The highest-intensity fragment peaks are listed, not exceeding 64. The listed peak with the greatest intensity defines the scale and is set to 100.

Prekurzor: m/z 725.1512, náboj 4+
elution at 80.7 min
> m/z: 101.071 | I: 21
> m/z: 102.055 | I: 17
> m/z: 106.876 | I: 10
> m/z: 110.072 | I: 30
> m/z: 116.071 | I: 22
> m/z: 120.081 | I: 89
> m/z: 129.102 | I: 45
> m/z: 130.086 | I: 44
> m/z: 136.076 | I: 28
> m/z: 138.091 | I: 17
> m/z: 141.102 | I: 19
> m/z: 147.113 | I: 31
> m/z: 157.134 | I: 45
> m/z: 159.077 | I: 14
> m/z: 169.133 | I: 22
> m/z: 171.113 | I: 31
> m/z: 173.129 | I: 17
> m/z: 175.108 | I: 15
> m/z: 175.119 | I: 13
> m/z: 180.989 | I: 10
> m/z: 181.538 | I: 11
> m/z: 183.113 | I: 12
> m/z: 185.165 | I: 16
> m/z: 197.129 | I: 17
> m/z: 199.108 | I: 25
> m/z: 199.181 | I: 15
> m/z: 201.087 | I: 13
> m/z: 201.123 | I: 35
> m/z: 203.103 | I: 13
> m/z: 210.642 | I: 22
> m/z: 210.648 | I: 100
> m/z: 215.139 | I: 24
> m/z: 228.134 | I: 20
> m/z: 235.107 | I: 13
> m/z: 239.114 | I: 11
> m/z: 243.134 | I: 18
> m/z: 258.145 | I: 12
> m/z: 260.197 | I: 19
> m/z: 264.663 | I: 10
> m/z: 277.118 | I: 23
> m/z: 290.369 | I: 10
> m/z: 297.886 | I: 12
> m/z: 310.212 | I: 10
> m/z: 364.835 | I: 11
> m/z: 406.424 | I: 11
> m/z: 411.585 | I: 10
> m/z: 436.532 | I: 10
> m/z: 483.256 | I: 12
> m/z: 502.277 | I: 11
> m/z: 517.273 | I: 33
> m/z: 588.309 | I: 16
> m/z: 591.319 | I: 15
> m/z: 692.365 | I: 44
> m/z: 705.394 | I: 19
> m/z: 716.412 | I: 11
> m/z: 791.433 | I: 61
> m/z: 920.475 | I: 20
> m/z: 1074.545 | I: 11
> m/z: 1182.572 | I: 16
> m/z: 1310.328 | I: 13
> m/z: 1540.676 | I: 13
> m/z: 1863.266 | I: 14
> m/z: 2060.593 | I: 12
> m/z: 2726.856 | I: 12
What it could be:
#1 TPGNIVAIRPLKDGVIADFEVTEAMLK (90%)
Modified residues: none | Formula: C130H217N33O39S | Bonds covered: 9 of 26 | Protein: Cell shape-determining protein Mbl (mbl, P39751)
Interpreted peaks: 102.055 is imm. E, 120.081 is imm. F, 129.102 is y1-H2O, 130.086 is y1-NH3, 147.113 is y1, 171.113 is a2, 199.108 is b2, 228.134 is a3, 260.197 is y2, 483.256 is b5, 591.319 is y5, 692.365 is y6, 791.433 is y7, 920.475 is y8, 1182.572 is y10

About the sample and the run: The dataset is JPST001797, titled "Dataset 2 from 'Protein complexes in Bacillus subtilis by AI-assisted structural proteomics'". The sample was taken from Bacillus subtilis subsp. subtilis str. 168. Proteolysis was carried out with trypsin. The instrument was Q Exactive HF.